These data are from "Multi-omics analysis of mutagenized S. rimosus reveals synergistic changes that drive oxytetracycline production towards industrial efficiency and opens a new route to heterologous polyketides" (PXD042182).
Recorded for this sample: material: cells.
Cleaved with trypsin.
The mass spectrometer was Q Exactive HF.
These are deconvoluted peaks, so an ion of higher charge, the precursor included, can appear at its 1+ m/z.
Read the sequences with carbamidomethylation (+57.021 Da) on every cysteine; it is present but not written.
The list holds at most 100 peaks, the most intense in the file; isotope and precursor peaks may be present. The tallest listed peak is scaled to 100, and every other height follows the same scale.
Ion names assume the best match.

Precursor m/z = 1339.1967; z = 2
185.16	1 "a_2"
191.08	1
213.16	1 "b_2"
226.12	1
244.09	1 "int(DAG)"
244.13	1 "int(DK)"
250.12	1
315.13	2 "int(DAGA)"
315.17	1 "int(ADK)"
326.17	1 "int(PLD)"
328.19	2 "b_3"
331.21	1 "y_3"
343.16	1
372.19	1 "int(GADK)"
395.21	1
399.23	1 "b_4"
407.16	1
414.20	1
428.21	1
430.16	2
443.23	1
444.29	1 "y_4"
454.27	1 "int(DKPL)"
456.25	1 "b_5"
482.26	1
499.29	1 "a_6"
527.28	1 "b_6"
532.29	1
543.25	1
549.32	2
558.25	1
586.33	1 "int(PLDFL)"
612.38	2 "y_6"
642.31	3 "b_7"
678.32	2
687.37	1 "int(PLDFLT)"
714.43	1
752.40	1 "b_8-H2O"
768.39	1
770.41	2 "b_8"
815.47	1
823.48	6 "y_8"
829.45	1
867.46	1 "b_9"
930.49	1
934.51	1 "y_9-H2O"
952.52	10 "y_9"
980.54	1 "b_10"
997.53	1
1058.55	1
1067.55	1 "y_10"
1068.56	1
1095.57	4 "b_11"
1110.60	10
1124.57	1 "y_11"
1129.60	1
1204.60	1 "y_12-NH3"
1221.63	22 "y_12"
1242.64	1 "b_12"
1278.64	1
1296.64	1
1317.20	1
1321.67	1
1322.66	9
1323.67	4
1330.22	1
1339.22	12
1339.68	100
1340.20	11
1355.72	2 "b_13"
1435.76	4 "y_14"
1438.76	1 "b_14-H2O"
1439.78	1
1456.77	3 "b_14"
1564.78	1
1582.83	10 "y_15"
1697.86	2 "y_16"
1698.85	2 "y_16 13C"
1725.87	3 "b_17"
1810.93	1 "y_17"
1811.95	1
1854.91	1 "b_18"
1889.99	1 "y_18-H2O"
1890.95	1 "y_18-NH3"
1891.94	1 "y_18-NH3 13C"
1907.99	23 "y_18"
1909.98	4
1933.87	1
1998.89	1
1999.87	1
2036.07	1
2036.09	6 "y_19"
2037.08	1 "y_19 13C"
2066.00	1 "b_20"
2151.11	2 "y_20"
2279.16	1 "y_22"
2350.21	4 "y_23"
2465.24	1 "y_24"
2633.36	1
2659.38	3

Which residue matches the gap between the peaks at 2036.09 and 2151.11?
Gap: 115.02 | Match: aspartate (D) | Residue mass: 115.03

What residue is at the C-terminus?
Arginine (R)

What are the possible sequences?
{"VLDAGADKPLDFLTPGDEPNPALGVR": "near certain, 99%"}

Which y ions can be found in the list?
y3, y4, y6, y8, y9, y10, y11, y12, y14, y15, y16, y17, y18, y19, y20, y22, y23 and y24.

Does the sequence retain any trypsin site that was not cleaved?
No.

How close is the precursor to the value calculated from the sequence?
With a calculated m/z of 1339.1952, the error comes to +1.1 ppm.